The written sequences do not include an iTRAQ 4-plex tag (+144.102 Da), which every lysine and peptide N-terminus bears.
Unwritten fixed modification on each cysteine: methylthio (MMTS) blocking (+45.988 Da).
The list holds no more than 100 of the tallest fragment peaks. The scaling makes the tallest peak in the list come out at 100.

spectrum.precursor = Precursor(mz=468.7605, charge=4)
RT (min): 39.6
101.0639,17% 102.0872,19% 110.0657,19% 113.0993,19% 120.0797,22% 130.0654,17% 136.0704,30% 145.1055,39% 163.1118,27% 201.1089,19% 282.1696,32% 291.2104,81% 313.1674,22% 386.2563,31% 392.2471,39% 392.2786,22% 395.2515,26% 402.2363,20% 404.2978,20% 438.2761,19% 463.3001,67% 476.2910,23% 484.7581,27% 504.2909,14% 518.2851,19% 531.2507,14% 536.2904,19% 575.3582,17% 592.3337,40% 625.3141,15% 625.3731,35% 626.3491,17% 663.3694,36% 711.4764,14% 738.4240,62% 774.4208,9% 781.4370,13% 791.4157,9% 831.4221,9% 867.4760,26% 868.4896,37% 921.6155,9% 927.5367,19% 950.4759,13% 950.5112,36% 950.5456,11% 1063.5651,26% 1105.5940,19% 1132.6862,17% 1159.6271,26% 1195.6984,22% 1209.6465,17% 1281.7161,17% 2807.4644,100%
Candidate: HITEIETLQAEATK
Confidence in the match: 0.99
Formula: C76[13C]6H138N20[15N]2O27
Calculated monoisotopic mass: 1871.0244 Da
Precursor mass error: -6.1 ppm
Matched intensity: 34%
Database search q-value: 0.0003
Protein: Kinesin-like protein KIN-14M (KIN14M, P46864)
Location: 283-296
Taxon: Arabidopsis thaliana
Measured neutral mass: 1871.013 Da
Residues whose order the peaks leave open: T3-I5, L8-Q9, A12-T13
Fragment matches: {"282.1696": "b1", "291.2104": "y1", "395.2515": "b2", "463.3001": "y3", "484.7581": "b7 2+", "592.3337": "y4", "663.3694": "y5", "738.4240": "b5", "774.4208": "y6-NH3", "791.4157": "b13 2+", "867.4760": "b6", "950.5112": "b7-H2O", "1209.6465": "b9"}

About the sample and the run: Derived from Arabidopsis thaliana. Sample details: material: root; fraction: SCX fraction 48. The proteins were cleaved with trypsin. The peptides were measured on TripleTOF 5600.